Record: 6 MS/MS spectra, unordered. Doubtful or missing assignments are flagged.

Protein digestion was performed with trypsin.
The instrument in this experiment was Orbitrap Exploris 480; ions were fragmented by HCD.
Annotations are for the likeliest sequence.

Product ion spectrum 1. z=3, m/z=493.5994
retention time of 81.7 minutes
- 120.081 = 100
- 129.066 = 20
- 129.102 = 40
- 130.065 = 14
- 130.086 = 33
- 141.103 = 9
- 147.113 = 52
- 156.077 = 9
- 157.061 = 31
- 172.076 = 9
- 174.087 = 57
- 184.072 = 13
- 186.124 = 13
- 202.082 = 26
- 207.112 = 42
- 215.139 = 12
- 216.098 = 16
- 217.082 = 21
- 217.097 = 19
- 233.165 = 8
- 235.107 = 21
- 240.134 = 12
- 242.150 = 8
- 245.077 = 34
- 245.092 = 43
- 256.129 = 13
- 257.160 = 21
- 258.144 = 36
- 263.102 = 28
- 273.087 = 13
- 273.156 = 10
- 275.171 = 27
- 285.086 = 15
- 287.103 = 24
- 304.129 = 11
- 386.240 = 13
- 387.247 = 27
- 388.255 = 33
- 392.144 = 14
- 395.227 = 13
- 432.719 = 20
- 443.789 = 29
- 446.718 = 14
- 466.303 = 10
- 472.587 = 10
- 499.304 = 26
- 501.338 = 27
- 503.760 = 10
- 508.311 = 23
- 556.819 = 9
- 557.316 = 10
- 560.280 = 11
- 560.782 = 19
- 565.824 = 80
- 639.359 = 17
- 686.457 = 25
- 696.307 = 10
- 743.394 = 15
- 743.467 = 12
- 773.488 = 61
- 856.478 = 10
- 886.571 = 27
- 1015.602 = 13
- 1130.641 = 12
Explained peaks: 147.113 y1 +K, 275.171 y2 +Q, 388.255 y3 +I, 501.338 y4 +I, 686.457 y5 +K[Carbamidomethyl], 773.488 y6 +S, 387.247 y6^2, 886.571 y7 +L, 443.789 y7^2, 508.311 y8^2 +E, 1130.641 y9 +D, 565.824 y9^2, 639.359 y10^2 +F, 202.082 b2 +NS, 129.102 y1-H2O, 130.086 y1-NH3, 257.160 y2-H2O, 258.144 y2-NH3, 499.304 y8-H2O^2, 556.819 y9-H2O^2, 557.316 y9-NH3^2, 184.072 b2-H2O, 174.087 a2, 207.112 SF-CO internal, 217.082 DE-CO internal, 217.097 SF-H2O internal, 235.107 SF internal, 242.150 IQ internal, 245.077 DE internal, 263.102 FD internal, 273.156 SK[Carbamidomethyl] internal, 386.240 LSK[Carbamidomethyl] internal, 392.144 FDE internal, 120.081 immonium F
Call: NSFDELSK[Carbamidomethyl]IIQK (fairly high)
Molecular formula: C65H107N17O22
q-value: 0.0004

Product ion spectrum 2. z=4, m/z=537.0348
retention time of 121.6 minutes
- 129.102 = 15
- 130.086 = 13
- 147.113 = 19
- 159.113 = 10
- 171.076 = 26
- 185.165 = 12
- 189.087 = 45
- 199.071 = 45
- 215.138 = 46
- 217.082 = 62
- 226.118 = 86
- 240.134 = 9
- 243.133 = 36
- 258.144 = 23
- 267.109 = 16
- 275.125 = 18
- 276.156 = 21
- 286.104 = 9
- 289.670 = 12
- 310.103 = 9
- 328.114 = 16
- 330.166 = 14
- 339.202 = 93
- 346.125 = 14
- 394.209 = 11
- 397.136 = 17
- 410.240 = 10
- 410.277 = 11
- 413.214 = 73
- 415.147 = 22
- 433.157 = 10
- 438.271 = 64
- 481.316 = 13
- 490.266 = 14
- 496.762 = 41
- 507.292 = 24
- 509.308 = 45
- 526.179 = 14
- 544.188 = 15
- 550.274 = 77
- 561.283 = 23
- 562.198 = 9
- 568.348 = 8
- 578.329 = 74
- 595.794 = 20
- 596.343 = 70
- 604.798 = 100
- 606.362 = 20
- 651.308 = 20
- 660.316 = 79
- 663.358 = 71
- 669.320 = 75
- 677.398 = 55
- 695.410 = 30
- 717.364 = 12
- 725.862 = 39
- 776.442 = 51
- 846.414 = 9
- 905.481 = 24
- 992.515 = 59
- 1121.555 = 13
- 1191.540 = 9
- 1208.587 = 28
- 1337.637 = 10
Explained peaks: 147.113 y1 +K, 276.156 y2 +E, 413.214 y3 +H, 550.274 y4 +H, 663.358 y5 +L, 776.442 y6 +I, 905.481 y7 +E, 992.515 y8 +S, 496.762 y8^2, 1121.555 y9 +E, 561.283 y9^2, 1208.587 y10 +S, 604.798 y10^2, 1337.637 y11 +E, 669.320 y11^2, 725.862 y12^2 +I, 226.118 b2 +PQ, 339.202 b3 +L, 438.271 b4 +V, 509.308 b5 +A, 596.343 b6 +S, 695.410 b7 +V, 129.102 y1-H2O, 130.086 y1-NH3, 258.144 y2-H2O, 595.794 y10-H2O^2, 660.316 y11-H2O^2, 578.329 b6-H2O, 677.398 b7-H2O, 410.277 a4, 481.316 a5, 568.348 a6, 189.087 ES-CO internal, 199.071 ES-H2O internal, 215.138 IE-CO internal, 217.082 ES internal, 243.133 IE internal, 267.109 HE internal, 275.125 HH internal, 328.114 ESE-H2O internal, 330.166 IES internal, 346.125 ESE internal, 433.157 ESES internal
Call: PQLVASVIESESEILHHEK (high)
Molecular formula: C94H153N25O32
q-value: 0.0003

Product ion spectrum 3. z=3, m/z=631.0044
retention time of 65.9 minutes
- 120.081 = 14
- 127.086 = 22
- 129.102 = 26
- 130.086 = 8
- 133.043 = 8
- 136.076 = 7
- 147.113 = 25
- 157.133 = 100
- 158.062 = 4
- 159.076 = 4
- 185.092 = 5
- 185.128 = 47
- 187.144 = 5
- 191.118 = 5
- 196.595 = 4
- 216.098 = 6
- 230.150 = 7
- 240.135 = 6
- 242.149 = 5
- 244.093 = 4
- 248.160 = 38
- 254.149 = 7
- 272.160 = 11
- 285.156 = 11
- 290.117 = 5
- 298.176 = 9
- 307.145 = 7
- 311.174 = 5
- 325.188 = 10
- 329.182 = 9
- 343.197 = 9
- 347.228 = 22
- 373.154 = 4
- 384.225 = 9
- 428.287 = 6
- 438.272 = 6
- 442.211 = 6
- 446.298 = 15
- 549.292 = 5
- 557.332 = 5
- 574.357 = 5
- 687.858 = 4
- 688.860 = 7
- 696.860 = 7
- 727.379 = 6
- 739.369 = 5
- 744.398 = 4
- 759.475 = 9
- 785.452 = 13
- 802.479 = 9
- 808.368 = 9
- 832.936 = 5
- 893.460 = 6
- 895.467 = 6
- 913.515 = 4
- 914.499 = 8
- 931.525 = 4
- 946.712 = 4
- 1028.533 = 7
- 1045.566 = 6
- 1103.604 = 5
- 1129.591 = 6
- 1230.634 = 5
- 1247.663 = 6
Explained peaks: 147.113 y1 +K, 248.160 y2 +T, 347.228 y3 +V, 446.298 y4 +V, 574.357 y5 +Q, 802.479 y7 +K[Carbamyl]G, 931.525 y8 +E, 1045.566 y9 +N, 1247.663 y11 +TT, 185.128 b2 +AL, 242.149 b3 +G, 343.197 b4 +T, 129.102 y1-H2O, 130.086 y1-NH3, 230.150 y2-H2O, 428.287 y4-H2O, 557.332 y5-NH3, 785.452 y7-NH3, 913.515 y8-H2O, 914.499 y8-NH3, 1028.533 y9-NH3, 1129.591 y10-NH3, 1230.634 y11-NH3, 325.188 b4-H2O, 438.272 b5-H2O, 727.379 b8-H2O, 157.133 a2, 159.076 GT internal, 216.098 TN internal, 244.093 NE internal, 254.149 LGT-H2O internal, 272.160 LGT internal, 285.156 GQV internal, 290.117 GMT internal, 329.182 GTLG internal, 384.225 GQVV internal
Call: ALGTLGMTTNEK[Carbamyl]GQVVTK (fairly high)
Molecular formula: C79H139N23O28S
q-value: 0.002

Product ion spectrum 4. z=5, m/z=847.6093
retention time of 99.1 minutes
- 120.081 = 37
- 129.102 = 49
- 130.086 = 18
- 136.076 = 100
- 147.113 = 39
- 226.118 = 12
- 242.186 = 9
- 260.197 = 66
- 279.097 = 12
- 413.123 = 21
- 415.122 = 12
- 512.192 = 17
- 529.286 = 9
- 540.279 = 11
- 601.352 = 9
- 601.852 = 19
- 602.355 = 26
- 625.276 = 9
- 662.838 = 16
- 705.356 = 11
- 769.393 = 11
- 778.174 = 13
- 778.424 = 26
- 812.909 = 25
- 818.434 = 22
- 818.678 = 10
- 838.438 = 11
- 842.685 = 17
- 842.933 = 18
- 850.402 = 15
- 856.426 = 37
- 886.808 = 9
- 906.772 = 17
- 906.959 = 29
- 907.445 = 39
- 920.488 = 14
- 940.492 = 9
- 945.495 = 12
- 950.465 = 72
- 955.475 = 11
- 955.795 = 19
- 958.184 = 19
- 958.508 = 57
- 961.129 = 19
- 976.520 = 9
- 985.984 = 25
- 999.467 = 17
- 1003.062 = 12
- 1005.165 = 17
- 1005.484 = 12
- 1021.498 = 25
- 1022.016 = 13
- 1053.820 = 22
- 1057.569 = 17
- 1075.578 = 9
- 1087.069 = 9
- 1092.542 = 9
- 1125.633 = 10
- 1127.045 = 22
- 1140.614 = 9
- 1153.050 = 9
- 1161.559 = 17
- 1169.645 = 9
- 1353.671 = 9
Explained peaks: 147.113 y1 +K, 260.197 y2 +I, 662.838 y12^2, 769.393 y14^2 +NV, 812.909 y15^2 +S, 856.426 y16^2 +S, 950.465 y18^2 +ST, 985.984 y19^2 +A, 1021.498 y20^2 +A, 1127.045 y22^2 +PN, 906.772 y26^3, 961.129 y27^3 +Y, 999.467 y28^3 +D, 1053.820 y29^3 +Y, 705.356 b7, 818.434 b8 +L, 1075.578 b11 +GTV, 1353.671 b13 +YD, 130.086 y1-NH3, 242.186 y2-H2O, 1161.559 y23-H3PO4^2, 540.279 b6-H2O, 958.508 b10-H2O, 1057.569 b11-H2O, 129.102 a2, 279.097 YD internal, 120.081 immonium F, 136.076 immonium Y
Call: VGTNSVFLGTVYDYGIKS[Phospho]PNAASTSSNVTMTRGAANFDIK (high)
Molecular formula: C181H286N49O64PS
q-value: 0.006

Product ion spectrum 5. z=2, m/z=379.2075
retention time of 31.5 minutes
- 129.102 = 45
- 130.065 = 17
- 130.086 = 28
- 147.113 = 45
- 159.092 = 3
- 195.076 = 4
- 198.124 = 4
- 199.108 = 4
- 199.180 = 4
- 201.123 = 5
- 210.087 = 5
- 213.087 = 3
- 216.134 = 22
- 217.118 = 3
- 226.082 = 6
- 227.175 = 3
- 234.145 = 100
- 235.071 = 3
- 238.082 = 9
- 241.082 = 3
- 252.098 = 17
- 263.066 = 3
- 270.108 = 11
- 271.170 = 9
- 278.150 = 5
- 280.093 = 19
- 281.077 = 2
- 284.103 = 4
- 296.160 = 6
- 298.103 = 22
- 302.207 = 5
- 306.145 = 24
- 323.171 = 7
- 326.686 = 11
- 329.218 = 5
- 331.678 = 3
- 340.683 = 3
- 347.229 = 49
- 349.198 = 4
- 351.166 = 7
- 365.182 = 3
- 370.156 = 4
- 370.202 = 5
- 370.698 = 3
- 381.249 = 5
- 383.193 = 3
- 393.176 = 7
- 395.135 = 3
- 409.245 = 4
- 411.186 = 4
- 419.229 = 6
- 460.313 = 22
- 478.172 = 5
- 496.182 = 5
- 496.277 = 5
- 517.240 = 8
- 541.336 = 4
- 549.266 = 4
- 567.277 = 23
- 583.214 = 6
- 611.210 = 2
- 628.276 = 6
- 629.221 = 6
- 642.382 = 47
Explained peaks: 147.113 y1 +K, 234.145 y2 +S, 347.229 y3 +L, 460.313 y4 +L, 642.382 y6 +Q[Ammonia-loss]A, 298.103 b3 +DQ[Ammonia-loss]A, 411.186 b4 +L, 129.102 y1-H2O, 130.086 y1-NH3, 216.134 y2-H2O, 217.118 y2-NH3, 329.218 y3-H2O, 280.093 b3-H2O, 281.077 b3-NH3, 393.176 b4-H2O, 270.108 a3, 383.193 a4, 370.202 parent-H2O^2, 370.698 parent-NH3^2, 199.180 LL-CO internal, 201.123 LS internal, 227.175 LL internal, 296.160 Q[Ammonia-loss]AL internal, 409.245 Q[Ammonia-loss]ALL internal
Call: DQ[Ammonia-loss]ALLSK (low)

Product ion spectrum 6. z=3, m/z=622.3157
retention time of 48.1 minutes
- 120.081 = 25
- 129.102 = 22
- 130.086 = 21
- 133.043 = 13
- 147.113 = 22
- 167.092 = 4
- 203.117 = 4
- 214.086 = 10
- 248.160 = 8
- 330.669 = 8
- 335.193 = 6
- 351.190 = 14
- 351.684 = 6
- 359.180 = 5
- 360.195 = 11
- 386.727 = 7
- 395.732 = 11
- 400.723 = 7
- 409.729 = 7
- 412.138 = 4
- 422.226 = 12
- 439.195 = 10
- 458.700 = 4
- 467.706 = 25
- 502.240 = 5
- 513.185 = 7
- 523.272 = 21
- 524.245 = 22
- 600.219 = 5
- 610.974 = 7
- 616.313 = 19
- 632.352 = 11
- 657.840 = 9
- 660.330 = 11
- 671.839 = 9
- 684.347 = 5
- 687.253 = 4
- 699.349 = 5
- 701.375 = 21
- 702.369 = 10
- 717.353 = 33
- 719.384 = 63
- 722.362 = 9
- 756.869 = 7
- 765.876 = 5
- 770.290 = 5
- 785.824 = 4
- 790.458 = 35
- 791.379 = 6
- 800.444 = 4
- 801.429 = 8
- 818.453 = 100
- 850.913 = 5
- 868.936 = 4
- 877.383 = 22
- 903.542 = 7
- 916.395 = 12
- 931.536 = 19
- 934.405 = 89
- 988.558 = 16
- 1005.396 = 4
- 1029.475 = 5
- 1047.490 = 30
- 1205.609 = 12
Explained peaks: 147.113 y1 +K, 248.160 y2 +T, 335.193 y3 +S, 422.226 y4 +S, 523.272 y5 +T, 660.330 y6 +H, 330.669 y6^2, 717.353 y7 +G, 359.180 y7^2, 877.383 y8 +C[Carbamidomethyl], 439.195 y8^2, 934.405 y9 +G, 467.706 y9^2, 1047.490 y10 +L, 524.245 y10^2, 868.936 y16^2, 632.352 b5, 719.384 b6 +S, 360.195 b6^2, 818.453 b7 +V, 409.729 b7^2, 931.536 b8 +L, 988.558 b9 +G, 1205.609 b11 +C[Carbamidomethyl]G, 671.839 b12^2 +H, 722.362 b13^2 +T, 765.876 b14^2 +S, 129.102 y1-H2O, 130.086 y1-NH3, 699.349 y7-H2O, 916.395 y9-H2O, 458.700 y9-H2O^2, 1029.475 y10-H2O, 502.240 b4-NH3, 701.375 b6-H2O, 351.190 b6-H2O^2, 351.684 b6-NH3^2, 800.444 b7-H2O, 801.429 b7-NH3, 400.723 b7-H2O^2, 756.869 b14-H2O^2, 850.913 b16-H2O^2, 790.458 a7, 903.542 a8, 616.313 parent-H2O^3, 412.138 GC[Carbamidomethyl]GH internal, 133.043 immonium C(cam)
Call: QYRALSVLGC[Carbamidomethyl]GHTSSTK (high)
Molecular formula: C78H129N25O26S
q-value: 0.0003